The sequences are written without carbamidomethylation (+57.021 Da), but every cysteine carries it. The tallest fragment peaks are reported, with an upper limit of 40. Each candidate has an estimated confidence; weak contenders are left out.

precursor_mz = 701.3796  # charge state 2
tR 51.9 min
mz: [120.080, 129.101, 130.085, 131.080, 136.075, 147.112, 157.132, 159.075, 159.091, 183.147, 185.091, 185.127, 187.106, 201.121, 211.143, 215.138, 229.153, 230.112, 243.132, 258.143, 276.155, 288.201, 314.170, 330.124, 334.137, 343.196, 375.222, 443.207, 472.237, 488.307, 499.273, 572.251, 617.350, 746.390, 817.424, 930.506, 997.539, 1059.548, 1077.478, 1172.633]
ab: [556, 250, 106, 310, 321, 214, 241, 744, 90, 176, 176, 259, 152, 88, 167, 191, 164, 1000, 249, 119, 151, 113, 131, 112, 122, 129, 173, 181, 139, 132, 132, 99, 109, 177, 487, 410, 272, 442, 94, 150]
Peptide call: ASAELIEEEVAKL (uncertain); or ASALEIEEEVAKL (outside chance)
Two adjacent residues could be the other way round.
Explained peaks for the leading candidate: 131.080 a2, 159.075 b2, 230.112 b3, 314.170 AEL internal, 472.237 b5, 817.424 y7, 930.506 y8, 1172.633 y10

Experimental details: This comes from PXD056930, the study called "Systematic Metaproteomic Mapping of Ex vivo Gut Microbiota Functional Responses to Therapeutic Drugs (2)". Digestion protease: trypsin. Which instrument and fragmentation? Orbitrap Exploris 480 and HCD.